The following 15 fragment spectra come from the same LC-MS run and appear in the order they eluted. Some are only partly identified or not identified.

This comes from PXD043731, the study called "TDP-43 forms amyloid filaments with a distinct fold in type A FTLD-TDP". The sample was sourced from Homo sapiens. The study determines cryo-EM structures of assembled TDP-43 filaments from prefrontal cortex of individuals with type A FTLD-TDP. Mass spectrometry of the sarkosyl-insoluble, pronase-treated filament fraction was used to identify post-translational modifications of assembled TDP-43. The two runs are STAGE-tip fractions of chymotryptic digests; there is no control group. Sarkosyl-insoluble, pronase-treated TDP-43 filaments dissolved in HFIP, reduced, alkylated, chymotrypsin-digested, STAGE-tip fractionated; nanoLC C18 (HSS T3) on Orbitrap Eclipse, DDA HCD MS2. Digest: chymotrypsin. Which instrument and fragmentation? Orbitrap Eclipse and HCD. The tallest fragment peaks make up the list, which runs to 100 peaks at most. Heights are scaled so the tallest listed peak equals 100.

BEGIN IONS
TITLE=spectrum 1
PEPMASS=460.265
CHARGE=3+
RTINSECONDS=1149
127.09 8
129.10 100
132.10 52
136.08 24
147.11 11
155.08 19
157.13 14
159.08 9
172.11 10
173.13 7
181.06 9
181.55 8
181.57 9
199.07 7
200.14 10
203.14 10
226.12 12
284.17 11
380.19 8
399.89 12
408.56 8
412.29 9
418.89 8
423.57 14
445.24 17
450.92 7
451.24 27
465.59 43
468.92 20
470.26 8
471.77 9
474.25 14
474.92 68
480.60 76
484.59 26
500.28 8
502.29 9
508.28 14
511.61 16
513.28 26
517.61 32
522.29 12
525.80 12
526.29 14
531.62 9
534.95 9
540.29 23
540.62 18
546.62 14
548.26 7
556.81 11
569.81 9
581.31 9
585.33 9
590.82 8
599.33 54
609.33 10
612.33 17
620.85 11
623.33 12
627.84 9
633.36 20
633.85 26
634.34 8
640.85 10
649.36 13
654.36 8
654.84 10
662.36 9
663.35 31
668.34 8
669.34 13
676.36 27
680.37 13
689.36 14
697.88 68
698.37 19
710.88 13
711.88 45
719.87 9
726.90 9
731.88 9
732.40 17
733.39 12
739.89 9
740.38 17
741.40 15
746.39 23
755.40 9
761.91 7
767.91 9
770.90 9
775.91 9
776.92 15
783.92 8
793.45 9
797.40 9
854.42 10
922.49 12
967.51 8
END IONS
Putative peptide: LAKVINAENAAHK
Posterior probability: 90%
Other contenders: none in contention
Annotation: 129.10 (y1-18); 540.29 (y5); 633.36 (y12^2+); 740.38 (y7); 157.13 (a2); 669.34 (y6); 284.17 (y2); 147.11 (y1); 854.42 (y8); 412.29 (b4); 967.51 (y9)

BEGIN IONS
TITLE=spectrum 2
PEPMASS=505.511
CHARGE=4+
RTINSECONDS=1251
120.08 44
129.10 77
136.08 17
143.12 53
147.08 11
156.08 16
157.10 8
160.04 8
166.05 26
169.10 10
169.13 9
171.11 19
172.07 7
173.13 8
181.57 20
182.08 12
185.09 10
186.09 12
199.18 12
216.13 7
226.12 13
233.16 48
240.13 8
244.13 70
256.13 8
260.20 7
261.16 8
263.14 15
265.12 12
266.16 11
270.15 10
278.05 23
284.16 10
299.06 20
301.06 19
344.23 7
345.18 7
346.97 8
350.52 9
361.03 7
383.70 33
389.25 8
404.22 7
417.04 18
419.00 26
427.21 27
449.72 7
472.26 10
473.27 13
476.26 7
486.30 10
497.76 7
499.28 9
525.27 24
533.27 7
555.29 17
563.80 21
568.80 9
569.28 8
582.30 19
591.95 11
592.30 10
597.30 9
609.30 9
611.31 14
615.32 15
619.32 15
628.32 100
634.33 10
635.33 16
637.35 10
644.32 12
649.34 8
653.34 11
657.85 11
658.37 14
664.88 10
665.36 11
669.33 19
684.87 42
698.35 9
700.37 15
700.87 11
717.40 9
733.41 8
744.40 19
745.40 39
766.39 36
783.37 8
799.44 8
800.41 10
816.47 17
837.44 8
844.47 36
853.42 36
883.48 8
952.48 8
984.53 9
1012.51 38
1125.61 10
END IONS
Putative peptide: GLGQGSSKPASPVSPSGPKGSH
Posterior probability: 99%
Other contenders: none in contention
Annotation: 143.12 (a2); 766.39 (y8); 853.42 (y9); 383.70 (y8^2+); 427.21 (y9^2+); 525.27 (y5); 171.11 (b2); 669.33 (y7); 582.30 (y6); 555.29 (y18^3+); 156.08 (y1); 263.14 (y5^2+); 644.32 (y14-17^2+); 284.16 (int(SPV)); 350.52 (y11^3+); 698.35 (b8-17); 883.48 (b10); 952.48 (y10); 256.13 (y8^3+)

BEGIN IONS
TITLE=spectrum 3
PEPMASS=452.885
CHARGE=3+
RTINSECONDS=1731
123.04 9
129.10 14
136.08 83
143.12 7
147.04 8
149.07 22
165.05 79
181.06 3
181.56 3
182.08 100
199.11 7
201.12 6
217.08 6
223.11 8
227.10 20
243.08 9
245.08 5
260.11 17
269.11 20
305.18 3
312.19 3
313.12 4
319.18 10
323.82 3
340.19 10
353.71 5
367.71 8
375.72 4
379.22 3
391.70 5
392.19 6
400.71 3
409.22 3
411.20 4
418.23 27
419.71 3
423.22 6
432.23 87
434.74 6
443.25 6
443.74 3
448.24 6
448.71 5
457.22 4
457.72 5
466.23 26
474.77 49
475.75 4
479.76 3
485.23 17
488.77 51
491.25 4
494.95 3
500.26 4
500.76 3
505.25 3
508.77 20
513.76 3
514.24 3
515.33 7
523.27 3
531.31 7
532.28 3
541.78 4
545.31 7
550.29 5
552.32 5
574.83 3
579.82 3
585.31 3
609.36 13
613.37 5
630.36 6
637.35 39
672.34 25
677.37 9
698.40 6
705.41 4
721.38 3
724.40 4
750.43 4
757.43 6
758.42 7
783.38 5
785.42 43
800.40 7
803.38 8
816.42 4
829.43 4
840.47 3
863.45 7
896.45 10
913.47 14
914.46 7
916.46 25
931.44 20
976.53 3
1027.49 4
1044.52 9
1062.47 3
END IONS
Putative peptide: MQSGRKGADIMY
Posterior probability: 90%
Other contenders: none in contention
Annotation: 182.08 (y1); 136.08 (imm. Y); 466.23 (b9^2+); 931.44 (b9); 260.11 (b2); 243.08 (b2-17); 1044.52 (b10); 457.72 (b9-17^2+); 457.22 (b9-18^2+); 816.42 (b8); 313.12 (y2); 1027.49 (b10-17); 513.76 (b10-18^2+)

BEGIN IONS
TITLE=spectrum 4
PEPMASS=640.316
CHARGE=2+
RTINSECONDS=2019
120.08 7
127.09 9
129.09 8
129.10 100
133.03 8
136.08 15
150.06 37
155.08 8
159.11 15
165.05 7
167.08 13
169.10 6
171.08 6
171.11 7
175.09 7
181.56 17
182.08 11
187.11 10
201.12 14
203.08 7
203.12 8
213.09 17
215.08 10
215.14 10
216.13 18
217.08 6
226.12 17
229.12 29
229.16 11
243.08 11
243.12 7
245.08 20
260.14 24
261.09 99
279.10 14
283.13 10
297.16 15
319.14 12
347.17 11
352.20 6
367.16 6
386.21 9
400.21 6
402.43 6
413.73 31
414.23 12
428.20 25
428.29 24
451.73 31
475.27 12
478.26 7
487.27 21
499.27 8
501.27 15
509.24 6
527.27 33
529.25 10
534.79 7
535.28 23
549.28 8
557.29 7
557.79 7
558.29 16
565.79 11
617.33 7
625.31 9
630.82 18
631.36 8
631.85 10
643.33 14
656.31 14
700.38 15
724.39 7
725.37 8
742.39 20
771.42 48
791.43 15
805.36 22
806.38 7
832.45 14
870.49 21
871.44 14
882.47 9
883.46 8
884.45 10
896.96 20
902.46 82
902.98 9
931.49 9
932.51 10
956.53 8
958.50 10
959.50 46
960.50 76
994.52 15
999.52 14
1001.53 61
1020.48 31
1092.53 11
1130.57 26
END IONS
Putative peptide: MKSKPGAAMVEM
Posterior probability: 99%
Other contenders: none in contention
Annotation: 261.09 (y2-18); 902.46 (b9); 1001.53 (b10); 771.42 (b8); 150.06 (y1); 527.27 (int(PGAAMV)); 451.73 (b9^2+); 1020.48 (y10); 1130.57 (b11); 428.20 (int(PGAAM)); 260.14 (b2); 805.36 (y8); 226.12 (int(PGA)); 297.16 (int(PGAA)); 700.38 (b7); 501.27 (b10^2+); 279.10 (y2); 475.27 (b4); 565.79 (b11^2+); 347.17 (b3); 884.45 (b9-18); 386.21 (b8^2+); 243.12 (b2-17)

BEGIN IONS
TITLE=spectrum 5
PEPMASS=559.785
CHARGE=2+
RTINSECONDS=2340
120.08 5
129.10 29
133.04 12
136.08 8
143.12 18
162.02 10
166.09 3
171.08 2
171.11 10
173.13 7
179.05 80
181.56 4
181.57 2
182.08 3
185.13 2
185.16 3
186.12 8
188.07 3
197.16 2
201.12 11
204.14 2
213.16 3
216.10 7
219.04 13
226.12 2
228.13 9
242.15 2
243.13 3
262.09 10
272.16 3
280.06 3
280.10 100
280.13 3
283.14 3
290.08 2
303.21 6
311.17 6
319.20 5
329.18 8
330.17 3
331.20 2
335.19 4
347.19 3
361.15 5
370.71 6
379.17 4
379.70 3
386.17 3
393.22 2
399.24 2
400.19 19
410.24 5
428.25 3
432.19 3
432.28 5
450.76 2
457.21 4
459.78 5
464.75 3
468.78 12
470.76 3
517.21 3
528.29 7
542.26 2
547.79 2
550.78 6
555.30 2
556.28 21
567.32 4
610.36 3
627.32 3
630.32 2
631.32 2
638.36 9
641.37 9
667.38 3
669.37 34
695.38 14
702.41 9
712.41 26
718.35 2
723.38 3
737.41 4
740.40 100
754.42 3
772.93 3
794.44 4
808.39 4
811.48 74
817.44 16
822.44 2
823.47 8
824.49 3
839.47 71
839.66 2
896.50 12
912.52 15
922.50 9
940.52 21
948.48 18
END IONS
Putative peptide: RQDGVLAVTC(cam)
Posterior probability: 99%
Other contenders: none in contention
Annotation: 740.40 (b7); 280.10 (y2); 179.05 (y1); 811.48 (a8); 839.47 (b8); 669.37 (b6); 712.41 (a7); 556.28 (b5); 940.52 (b9); 400.19 (b3); 143.12 (int(AV-28)); 912.52 (a9); 133.04 (imm. C(cam)); 201.12 (int(VT)); 262.09 (y2-18); 171.11 (int(AV)); 922.50 (b9-18); 641.37 (a6); 528.29 (a5); 173.13 (int(VT-28)); 370.71 (b7^2+); 550.78 (precursor-18^2+); 361.15 (y3-18); 335.19 (b6^2+); 379.17 (y3); 457.21 (b4); 470.76 (b9^2+); 723.38 (b7-17); 272.16 (int(AVT)); 432.19 (y4-18); 185.16 (int(VL-28)); 213.16 (int(VL)); 185.13 (int(LA)); 822.44 (b8-17)

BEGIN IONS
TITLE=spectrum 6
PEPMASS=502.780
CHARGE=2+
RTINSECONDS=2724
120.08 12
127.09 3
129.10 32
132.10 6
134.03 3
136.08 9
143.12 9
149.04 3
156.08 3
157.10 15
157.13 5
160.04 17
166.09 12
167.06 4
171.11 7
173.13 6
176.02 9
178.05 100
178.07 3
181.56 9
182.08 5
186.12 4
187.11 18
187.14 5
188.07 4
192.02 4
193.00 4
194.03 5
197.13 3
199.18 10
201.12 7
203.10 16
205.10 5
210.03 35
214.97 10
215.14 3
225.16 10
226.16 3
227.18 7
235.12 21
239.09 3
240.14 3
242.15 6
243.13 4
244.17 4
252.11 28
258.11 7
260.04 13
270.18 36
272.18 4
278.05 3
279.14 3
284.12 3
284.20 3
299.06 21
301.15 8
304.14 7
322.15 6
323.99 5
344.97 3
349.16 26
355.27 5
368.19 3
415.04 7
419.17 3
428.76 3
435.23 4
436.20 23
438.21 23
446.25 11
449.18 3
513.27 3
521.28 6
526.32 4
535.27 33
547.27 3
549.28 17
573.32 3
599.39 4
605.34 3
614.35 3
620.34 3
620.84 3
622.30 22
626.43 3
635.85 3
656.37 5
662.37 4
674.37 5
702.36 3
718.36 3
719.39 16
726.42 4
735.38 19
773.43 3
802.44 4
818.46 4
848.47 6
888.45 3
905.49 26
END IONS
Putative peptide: VGLLSPHNPA
Posterior probability: 99%
Other contenders: none in contention
Annotation: 270.18 (b3); 535.27 (y5); 129.10 (a2); 905.49 (y9); 349.16 (int(PHN)); 438.21 (y4); 436.20 (int(SPHN)); 622.30 (y6); 735.38 (y7); 187.11 (y2); 157.10 (b2); 301.15 (y3); 304.14 (int(SPH-18)); 322.15 (int(SPH)); 848.47 (y8); 818.46 (b8); 284.12 (y3-17); 368.19 (y7^2+); 284.20 (int(GLL)); 888.45 (y9-17)

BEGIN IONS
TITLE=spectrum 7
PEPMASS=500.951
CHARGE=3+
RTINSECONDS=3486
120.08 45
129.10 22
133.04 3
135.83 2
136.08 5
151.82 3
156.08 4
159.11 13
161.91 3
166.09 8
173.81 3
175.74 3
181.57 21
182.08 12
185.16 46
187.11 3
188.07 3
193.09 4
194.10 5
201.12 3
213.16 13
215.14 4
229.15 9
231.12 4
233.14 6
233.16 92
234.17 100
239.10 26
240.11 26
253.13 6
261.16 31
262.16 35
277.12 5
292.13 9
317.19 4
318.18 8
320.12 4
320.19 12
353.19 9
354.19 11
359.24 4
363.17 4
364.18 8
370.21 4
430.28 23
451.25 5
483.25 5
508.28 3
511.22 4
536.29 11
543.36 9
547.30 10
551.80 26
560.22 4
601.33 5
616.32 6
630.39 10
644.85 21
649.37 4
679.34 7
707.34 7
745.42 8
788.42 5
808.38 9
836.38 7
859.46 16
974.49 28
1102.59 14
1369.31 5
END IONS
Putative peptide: VISVKDNDSLAARL
Posterior probability: 99%
Other contenders: none in contention
Annotation: 185.16 (a2); 974.49 (y9); 551.80 (y10^2+); 430.28 (y4); 644.85 (y12^2+); 859.46 (y8); 1102.59 (y10); 213.16 (b2); 536.29 (b10^2+); 630.39 (y6); 543.36 (y5); 745.42 (y7); 601.33 (y11^2+); 359.24 (y3); 370.21 (b7-17^2+)

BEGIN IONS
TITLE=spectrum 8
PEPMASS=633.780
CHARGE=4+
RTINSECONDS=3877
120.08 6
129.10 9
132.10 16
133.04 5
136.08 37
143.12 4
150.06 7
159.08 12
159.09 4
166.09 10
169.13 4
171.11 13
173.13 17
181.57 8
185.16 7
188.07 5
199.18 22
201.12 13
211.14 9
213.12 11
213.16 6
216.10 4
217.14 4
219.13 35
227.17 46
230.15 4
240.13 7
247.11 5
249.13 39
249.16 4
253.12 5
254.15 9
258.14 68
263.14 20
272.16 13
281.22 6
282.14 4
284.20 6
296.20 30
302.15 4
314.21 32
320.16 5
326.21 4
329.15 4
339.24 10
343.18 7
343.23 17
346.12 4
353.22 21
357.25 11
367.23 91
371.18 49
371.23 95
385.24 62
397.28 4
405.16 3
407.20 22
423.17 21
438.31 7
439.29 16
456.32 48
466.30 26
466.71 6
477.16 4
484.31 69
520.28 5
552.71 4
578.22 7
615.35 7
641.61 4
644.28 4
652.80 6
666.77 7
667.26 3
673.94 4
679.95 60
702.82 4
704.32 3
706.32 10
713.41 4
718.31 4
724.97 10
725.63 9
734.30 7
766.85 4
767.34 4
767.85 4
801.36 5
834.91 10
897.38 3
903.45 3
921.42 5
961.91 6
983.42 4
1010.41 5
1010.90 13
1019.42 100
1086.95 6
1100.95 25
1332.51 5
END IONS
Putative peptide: RC(cam)C(cam)TKPESERMPC(cam)TEDYLSL
Posterior probability: 99%
Other contenders: none in contention
Annotation: 1019.42 (b16^2+); 679.95 (b16^3+); 136.08 (imm. Y); 219.13 (y2); 314.21 (y3-18); 1100.95 (b17^2+); 132.10 (y1); 1010.90 (b16-17^2+); 201.12 (y2-18); 159.08 (b2^2+); 706.32 (b5); 734.30 (b17^3+); 578.22 (b4); 466.71 (b7^2+); 961.91 (b15^2+); 652.80 (b10^2+); 133.04 (imm. C(cam)); 1010.41 (b16-18^2+); 346.12 (int(ESE)); 641.61 (b15^3+); 644.28 (b10-17^2+); 718.31 (b11^2+); 477.16 (b3); 766.85 (b12^2+); 897.38 (b14^2+)

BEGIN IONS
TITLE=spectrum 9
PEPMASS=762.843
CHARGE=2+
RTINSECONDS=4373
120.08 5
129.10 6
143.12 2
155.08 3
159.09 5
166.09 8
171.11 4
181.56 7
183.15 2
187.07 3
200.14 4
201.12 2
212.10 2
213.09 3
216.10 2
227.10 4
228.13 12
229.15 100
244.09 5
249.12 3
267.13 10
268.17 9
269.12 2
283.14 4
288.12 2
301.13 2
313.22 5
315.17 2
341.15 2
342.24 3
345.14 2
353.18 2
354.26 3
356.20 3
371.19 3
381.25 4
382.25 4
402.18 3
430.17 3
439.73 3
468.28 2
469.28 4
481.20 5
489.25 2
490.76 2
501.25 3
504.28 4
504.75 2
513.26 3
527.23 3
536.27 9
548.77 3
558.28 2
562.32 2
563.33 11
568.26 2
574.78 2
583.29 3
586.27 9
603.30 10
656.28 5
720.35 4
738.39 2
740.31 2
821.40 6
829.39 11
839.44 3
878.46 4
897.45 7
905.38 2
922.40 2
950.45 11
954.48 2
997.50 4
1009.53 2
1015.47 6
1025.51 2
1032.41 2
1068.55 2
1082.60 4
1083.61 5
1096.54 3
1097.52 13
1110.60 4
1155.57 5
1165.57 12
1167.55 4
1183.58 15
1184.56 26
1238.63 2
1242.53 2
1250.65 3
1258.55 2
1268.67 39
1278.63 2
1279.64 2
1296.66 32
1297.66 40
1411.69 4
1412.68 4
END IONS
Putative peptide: KC(cam)SLNPEWNETF
Posterior probability: 90%
Other contenders: none in contention
Annotation: 829.39 (b7); 267.13 (y2); 603.30 (b5); 586.27 (b5-17); 166.09 (y1); 1015.47 (b8); 120.08 (imm. F); 159.09 (imm. W); 249.12 (y2-18); 1258.55 (b10); 905.38 (y7-17); 489.25 (b4); 922.40 (y7)

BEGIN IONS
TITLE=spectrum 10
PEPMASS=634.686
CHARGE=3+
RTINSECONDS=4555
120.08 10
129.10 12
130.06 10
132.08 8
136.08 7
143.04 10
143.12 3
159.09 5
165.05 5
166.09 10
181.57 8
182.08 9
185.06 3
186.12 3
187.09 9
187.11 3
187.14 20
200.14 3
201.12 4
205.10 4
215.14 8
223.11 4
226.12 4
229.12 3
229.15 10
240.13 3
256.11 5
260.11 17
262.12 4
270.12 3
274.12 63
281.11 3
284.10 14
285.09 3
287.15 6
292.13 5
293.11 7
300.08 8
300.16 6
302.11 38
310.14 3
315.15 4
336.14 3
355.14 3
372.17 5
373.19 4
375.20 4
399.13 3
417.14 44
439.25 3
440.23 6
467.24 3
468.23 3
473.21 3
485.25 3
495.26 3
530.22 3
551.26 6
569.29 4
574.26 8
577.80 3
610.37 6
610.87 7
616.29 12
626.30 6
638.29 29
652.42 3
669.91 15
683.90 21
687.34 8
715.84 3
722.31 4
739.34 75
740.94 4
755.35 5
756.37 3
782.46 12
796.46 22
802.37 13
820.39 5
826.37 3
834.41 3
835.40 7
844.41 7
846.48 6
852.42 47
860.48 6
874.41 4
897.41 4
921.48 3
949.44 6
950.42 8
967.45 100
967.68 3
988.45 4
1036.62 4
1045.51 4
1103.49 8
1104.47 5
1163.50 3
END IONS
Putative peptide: VSVRPLPSIRNFPQQY picked at isotope +1
Posterior probability: 90%
Other contenders: none in contention
Annotation: 796.46 (b14^2+); 683.90 (b12^2+); 120.08 (imm. F); 182.08 (y1); 293.11 (y2-17); 136.08 (imm. Y); 610.87 (b11^2+ 13C); 610.37 (b11^2+); 860.48 (b15^2+); 292.13 (y2-18); 652.42 (b6); 310.14 (y2); 187.11 (b2); 468.23 (y7-17^2+)

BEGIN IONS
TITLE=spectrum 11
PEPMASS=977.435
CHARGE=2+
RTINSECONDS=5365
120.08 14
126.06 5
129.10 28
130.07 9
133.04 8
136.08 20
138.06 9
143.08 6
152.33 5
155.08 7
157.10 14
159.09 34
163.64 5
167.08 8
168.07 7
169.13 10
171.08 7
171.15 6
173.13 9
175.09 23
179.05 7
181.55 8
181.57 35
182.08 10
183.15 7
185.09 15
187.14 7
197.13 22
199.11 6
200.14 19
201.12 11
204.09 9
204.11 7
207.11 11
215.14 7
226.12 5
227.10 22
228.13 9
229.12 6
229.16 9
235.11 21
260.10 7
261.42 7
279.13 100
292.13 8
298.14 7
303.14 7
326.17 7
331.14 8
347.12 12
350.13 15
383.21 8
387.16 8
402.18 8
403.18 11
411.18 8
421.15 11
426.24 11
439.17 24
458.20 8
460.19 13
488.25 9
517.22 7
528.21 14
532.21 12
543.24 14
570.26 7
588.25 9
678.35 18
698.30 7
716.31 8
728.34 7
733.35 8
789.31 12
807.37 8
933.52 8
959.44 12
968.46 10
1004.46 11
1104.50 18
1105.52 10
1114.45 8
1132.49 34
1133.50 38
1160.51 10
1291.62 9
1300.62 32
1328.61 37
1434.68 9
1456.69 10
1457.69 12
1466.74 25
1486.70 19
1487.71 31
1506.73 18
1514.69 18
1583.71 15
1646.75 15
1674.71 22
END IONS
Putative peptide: RMDEQELTEPVWC(cam)PY picked at isotope +1
Posterior probability: 99%
Other contenders: none in contention
Annotation: 279.13 (y2); 1328.61 (b11); 159.09 (imm. W); 1132.49 (b9); 1300.62 (a11); 1487.71 (a12 13C); 439.17 (y3); 1674.71 (b13); 136.08 (imm. Y); 1486.70 (a12); 1104.50 (a9); 1514.69 (b12); 543.24 (int(PVWC(cam))); 789.31 (b6); 532.21 (b4); 403.18 (b3); 421.15 (y3-18); 182.08 (y1); 383.21 (int(PVW)); 133.04 (imm. C(cam))

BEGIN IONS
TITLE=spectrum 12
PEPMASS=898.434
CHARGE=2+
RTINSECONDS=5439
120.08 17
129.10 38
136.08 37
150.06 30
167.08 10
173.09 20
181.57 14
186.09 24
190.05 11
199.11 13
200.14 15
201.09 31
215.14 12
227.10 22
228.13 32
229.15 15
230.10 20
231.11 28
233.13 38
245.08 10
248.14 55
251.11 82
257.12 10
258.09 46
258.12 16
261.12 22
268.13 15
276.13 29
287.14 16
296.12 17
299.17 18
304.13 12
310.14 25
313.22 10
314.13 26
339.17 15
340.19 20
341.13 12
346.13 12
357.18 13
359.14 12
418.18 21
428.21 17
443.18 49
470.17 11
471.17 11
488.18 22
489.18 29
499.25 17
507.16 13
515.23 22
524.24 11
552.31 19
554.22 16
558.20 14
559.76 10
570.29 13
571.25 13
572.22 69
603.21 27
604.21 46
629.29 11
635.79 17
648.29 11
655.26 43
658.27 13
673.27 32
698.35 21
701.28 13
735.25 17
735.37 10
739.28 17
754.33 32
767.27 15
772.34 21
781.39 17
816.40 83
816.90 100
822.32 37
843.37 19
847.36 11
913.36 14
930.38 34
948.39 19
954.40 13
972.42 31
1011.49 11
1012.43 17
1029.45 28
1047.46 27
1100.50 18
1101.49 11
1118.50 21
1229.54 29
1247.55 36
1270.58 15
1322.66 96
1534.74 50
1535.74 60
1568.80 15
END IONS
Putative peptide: YPPDPSQLTEDITRY picked at isotope +1
Posterior probability: 50%
Other contenders: none in contention
Annotation: 816.90 (y14^2+ 13C); 1322.66 (y11); 816.40 (y14^2+); 1535.74 (y13 13C); 1534.74 (y13); 233.13 (a2); 136.08 (imm. Y); 261.12 (b2); 552.31 (y4)

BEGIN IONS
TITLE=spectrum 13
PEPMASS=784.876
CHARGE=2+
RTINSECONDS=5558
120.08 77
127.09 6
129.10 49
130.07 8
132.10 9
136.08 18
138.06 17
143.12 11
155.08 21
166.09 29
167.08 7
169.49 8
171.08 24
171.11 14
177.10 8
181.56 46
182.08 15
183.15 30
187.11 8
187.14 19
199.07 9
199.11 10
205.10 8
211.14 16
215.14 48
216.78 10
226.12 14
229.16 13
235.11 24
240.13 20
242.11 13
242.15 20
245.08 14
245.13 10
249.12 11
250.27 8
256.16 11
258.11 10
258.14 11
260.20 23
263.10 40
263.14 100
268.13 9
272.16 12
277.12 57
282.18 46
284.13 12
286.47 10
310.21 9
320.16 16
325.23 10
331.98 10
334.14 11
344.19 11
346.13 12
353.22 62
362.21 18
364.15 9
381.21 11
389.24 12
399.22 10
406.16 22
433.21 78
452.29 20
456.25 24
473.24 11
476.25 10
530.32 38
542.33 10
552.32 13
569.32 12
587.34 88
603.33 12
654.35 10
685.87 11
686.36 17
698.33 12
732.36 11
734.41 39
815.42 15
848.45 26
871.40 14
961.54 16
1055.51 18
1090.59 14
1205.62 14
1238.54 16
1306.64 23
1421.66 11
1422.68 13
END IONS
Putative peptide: FDTDELNFPTEKL
Posterior probability: 99%
Other contenders: none in contention
Annotation: 587.34 (y5); 120.08 (imm. F); 263.10 (b2); 734.41 (y6); 848.45 (y7); 456.25 (int(PTEK)); 235.11 (a2); 260.20 (y2); 1306.64 (y11); 961.54 (y8); 1205.62 (y10); 1090.59 (y9); 389.24 (y3); 569.32 (y5-18); 346.13 (int(TDE)); 1421.66 (y12); 132.10 (y1); 364.15 (b3)

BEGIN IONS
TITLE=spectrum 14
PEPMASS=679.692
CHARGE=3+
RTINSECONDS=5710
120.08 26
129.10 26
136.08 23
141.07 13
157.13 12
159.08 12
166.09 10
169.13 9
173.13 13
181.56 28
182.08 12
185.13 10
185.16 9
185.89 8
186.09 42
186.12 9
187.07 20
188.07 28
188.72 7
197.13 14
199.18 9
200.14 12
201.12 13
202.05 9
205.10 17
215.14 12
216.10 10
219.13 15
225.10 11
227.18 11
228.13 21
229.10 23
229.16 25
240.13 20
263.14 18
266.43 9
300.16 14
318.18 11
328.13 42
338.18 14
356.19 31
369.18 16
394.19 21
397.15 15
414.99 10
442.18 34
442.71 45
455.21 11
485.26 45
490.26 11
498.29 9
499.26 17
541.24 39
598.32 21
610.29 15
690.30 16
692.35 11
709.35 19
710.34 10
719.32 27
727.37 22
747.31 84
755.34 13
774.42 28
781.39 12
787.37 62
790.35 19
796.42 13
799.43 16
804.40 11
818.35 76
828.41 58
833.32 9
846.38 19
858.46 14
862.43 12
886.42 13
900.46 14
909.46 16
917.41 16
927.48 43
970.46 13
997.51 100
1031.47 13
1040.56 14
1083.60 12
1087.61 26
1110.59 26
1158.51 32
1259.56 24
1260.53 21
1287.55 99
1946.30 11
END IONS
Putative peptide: AGTRTNEGPLIVTEELHSL
Posterior probability: 99%
Other contenders: none in contention
Annotation: 997.51 (b10); 787.37 (b8); 828.41 (y7); 442.71 (b9^2+); 927.48 (y8); 356.19 (y3); 1110.59 (b11); 727.37 (y6); 394.19 (b8^2+); 598.32 (y5); 709.35 (y6-18); 499.26 (b10^2+); 909.46 (y8-18); 219.13 (y2); 338.18 (y3-18); 1040.56 (y9); 201.12 (y2-18); 490.26 (b10-18^2+)

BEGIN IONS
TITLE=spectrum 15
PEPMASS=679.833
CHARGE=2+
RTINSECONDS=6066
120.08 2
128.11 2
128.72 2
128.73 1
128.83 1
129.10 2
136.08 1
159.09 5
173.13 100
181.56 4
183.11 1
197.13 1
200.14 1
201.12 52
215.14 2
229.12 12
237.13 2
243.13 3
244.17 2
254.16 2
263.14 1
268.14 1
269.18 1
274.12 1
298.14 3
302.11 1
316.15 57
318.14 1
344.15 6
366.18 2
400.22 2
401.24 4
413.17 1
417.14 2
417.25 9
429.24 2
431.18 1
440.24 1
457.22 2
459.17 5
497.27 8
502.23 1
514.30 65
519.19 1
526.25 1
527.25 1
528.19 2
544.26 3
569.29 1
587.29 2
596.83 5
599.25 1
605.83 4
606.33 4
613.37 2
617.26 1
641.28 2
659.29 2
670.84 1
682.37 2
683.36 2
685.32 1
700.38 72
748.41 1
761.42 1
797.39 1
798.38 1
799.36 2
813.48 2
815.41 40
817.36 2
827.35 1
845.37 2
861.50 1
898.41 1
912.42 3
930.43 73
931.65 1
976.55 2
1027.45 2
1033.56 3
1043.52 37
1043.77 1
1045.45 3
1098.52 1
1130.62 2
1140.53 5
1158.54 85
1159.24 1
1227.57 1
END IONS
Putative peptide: SLDLDDWPREL
Posterior probability: 99%
Other contenders: none in contention
Annotation: 173.13 (a2); 1158.54 (y9); 930.43 (y7); 700.38 (y5); 514.30 (y4); 316.15 (b3); 201.12 (b2); 815.41 (y6); 1043.52 (y8); 229.12 (int(LD)); 417.25 (y3); 497.27 (y4-17); 344.15 (int(DLD)); 159.09 (imm. W); 459.17 (int(DLDD)); 1140.53 (y9-18); 401.24 (a4); 298.14 (b3-18); 243.13 (y2-18); 912.42 (y7-18); 544.26 (b5); 254.16 (int(PR)); 659.29 (b6); 400.22 (y3-17); 641.28 (b6-18); 845.37 (b7); 429.24 (b4); 682.37 (y5-18); 417.14 (int(DDW)); 683.36 (y5-17); 1227.57 (b10); 526.25 (b5-18); 1098.52 (b9); 302.11 (int(DW)); 183.11 (b2-18); 798.38 (y6-17); 274.12 (int(DW-28)); 827.35 (b7-18); 797.39 (y6-18); 440.24 (int(WPR))